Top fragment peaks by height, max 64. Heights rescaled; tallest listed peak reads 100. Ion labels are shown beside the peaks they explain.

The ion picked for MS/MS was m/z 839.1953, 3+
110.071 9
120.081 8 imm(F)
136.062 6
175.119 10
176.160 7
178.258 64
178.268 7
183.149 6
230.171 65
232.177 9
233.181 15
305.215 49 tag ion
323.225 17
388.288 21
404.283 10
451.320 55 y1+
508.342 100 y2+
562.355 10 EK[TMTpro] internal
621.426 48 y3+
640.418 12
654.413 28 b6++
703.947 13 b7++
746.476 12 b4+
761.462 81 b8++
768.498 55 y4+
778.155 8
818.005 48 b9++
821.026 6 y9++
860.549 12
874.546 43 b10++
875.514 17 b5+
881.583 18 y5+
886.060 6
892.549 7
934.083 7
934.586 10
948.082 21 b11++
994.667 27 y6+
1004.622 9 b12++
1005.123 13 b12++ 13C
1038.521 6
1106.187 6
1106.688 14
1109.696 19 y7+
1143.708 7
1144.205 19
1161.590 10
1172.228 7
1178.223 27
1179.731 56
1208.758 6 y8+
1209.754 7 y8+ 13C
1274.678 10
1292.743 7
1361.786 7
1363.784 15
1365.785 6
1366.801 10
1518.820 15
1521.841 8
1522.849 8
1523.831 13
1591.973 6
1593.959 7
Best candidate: LAEK[TMTpro]EK[TMTpro]VDLLFLGK[TMTpro]
Est. probability: 0.99
Calculated monoisotopic mass: 2514.5607 Da
Precursor error: +1.3 ppm
Share of listed intensity explained: 55%
Observed mass: 2514.564 Da

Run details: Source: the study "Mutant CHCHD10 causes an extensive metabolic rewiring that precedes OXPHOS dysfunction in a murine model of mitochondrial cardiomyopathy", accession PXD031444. Taxon: Mus musculus. Recorded for this sample: material: heart. The proteins had been digested by trypsin. The fragmentation method was HCD, and the measurements were made on Orbitrap Fusion Lumos.